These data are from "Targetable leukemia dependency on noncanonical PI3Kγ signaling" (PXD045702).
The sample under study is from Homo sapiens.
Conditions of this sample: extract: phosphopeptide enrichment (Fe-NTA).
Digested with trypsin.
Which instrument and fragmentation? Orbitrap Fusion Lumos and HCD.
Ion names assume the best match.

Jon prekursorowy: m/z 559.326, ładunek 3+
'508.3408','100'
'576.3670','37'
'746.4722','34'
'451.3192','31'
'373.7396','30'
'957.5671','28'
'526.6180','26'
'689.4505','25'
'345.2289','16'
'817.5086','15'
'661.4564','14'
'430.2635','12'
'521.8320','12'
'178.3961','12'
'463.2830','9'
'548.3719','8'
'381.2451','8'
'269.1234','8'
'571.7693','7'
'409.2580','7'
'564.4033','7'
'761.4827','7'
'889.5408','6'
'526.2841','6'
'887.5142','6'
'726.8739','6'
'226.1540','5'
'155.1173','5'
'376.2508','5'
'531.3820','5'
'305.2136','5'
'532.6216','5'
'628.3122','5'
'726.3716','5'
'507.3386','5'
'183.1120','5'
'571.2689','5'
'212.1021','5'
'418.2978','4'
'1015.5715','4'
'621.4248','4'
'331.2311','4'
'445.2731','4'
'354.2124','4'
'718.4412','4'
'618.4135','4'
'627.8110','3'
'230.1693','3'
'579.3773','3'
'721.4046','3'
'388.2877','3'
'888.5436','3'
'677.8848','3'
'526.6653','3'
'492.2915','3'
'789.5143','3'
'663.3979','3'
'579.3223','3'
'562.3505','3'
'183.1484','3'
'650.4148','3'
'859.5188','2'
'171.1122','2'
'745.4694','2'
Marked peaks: 451.3192: y1+, 508.3408: y2+, 621.4248: y3+, 376.2508: b1+, 463.2830: b2+, 576.3670: b3+, 689.4505: b4+, 746.4722: b5+, 817.5086: b6+, 888.5436: b7+, 761.4827: y5-H3PO4+, 381.2451: y5-H3PO4++, 889.5408: y7-H3PO4+, 445.2731: b2-H2O+, 957.5671: b8-H3PO4+, 548.3719: a3+, 661.4564: a4+, 789.5143: a6+, 526.6653: prec-H3PO4+++, 171.1122: int. LG, 305.2136: tag ion
Peptide call: [TMTpro]-ASILGAAS[Phospho]IGK[TMTpro]
How sure: very strong, 99%
Not ruled out: none in contention
Bonds covered: 10 of 10; From protein: Phospholipase DDHD1 (DDHD1, Q8NEL9); Residues: 745-755; Species: Homo sapiens; Precursor neutral mass: 1674.956 Da; Residues whose order the peaks leave open: none